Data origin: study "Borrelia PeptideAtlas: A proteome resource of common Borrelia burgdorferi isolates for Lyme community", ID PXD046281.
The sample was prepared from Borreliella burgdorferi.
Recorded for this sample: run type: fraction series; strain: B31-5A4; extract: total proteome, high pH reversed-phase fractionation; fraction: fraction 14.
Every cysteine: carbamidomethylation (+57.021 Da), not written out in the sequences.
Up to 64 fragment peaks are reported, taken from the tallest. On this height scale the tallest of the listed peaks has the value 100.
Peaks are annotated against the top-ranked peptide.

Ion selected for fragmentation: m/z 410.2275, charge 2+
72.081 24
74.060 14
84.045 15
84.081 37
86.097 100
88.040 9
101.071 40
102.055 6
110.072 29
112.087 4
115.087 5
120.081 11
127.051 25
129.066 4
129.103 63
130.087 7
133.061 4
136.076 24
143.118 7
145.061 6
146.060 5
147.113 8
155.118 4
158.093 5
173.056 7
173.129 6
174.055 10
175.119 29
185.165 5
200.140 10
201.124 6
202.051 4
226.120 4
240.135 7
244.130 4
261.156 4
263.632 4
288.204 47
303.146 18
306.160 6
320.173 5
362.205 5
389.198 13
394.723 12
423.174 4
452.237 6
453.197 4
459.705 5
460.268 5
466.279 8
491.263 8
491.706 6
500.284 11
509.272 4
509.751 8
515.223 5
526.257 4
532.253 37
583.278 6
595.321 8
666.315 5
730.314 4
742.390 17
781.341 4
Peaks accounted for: 175.119 y1+, 288.204 y2+, 200.140 b2+, 532.253 b5+, 158.093 y1-NH3+, 515.223 b5-NH3+, 84.045 immonium Q-NH3, 84.081 immonium K-NH3, 86.097 immonium L/I, 101.071 immonium Q, 112.087 immonium R-NH3
First choice: KAM[Oxidation]GQIR
How sure: confident, 98%
Calculated monoisotopic mass: 818.4433 Da
Explained intensity: 40%
Bond coverage: 3 of 6
Neutral mass: 818.440 Da